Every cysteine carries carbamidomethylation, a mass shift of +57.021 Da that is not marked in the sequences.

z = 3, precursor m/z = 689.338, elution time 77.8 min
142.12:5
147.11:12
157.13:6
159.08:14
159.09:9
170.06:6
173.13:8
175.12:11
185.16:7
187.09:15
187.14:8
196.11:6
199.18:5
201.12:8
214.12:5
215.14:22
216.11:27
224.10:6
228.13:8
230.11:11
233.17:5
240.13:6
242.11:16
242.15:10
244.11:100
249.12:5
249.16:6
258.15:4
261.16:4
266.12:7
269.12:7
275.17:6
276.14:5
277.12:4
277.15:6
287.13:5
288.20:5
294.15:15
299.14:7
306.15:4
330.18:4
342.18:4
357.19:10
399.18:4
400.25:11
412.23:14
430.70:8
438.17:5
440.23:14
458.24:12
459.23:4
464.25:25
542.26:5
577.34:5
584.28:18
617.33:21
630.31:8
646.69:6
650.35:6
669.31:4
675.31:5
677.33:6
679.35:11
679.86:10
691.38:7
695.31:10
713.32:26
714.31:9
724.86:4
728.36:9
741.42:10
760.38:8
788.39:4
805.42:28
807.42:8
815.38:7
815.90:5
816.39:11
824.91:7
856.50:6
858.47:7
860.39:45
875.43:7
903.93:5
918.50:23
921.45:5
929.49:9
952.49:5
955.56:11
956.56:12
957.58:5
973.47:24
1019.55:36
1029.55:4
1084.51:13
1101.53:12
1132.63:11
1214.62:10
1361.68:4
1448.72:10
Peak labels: {"y1 +K": 147.11, "y2 +Q": 275.17, "y3 +H": 412.23, "y5 +GD": 584.28, "y6 +E": 713.32, "y7 +F": 860.39, "y7(2+)": 430.70, "y8 +L": 973.47, "y9 +Q": 1101.53, "y10 +L": 1214.62, "y11 +F": 1361.68, "y12 +S": 1448.72, "y12(2+)": 724.86, "y13(2+) +A": 760.38, "y14(2+) +Q(+0.98)": 824.91, "y15(2+) +T": 875.43, "y16(2+) +G": 903.93, "b2 +GT": 159.08, "y2-17": 258.15, "y6-18": 695.31, "y9-17": 1084.51, "y9-18(2+)": 542.26, "y14-18(2+)": 815.90, "y14-17(2+)": 816.39, "b3-18": 242.11, "b4-18": 299.14, "internal ASF": 306.15, "internal GDHQ": 438.17}
Plausible peptides:
1. GTTGTQ(+0.98)ASFLQLFEGDHQK, medium
2. GTTGTQASFLQLFEGDHQK picked at isotope +1, very low
Protein match: Adenylosuccinate lyase (Adsl, P54822)
Species: Mus musculus
Neutral mass: 2064.992 Da

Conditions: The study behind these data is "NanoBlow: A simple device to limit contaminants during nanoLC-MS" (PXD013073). The sample under study is from Mus musculus. Digestion was done with trypsin. The spectra come from Q Exactive, and fragmentation was by HCD.